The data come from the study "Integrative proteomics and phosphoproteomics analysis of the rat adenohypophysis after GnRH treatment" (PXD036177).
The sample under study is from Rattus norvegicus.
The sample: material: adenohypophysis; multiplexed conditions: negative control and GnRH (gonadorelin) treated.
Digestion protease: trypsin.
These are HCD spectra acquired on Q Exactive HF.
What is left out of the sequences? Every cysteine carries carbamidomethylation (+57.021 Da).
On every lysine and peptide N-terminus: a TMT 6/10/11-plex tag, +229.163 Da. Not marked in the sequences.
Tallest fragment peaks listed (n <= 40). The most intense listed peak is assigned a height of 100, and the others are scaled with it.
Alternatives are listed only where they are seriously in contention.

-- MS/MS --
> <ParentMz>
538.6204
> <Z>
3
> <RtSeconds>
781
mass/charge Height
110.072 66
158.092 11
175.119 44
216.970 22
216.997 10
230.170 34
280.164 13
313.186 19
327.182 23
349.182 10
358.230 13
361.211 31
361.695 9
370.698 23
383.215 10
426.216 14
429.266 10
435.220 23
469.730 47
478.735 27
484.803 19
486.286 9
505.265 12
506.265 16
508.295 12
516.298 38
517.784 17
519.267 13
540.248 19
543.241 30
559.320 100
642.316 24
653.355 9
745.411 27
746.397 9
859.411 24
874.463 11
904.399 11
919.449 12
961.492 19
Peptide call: QASHSESVPISSR [0.99]
Molecular formula: C64[13C]4H113N20[15N]O24 | Monoisotopic mass: 1612.8372 Da | Mass error: +1.4 ppm | Bond coverage: 10 of 12 | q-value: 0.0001 | Protein's organism: Rattus norvegicus | Measured neutral mass: 1612.839 Da | Residues whose order the peaks leave open: P9-I10
Ions assigned:
- 559.32: y5
- 110.07: Imm-H
- 469.73: b7-18^2+
- 175.12: y1
- 516.30: b3
- 230.17: tag ion
- 478.74: b7^2+
- 327.18: b4^2+
- 435.22: b6^2+
- 370.70: b5^2+
- 961.49: y9
- 426.22: b6-18^2+
- 280.16: y5^2+
- 519.27: b8-18^2+
- 358.23: b1
- 158.09: y1-17
- 874.46: y8
- 429.27: b2
- 349.18: y3
- 361.70: b5-18^2+
- 653.36: b4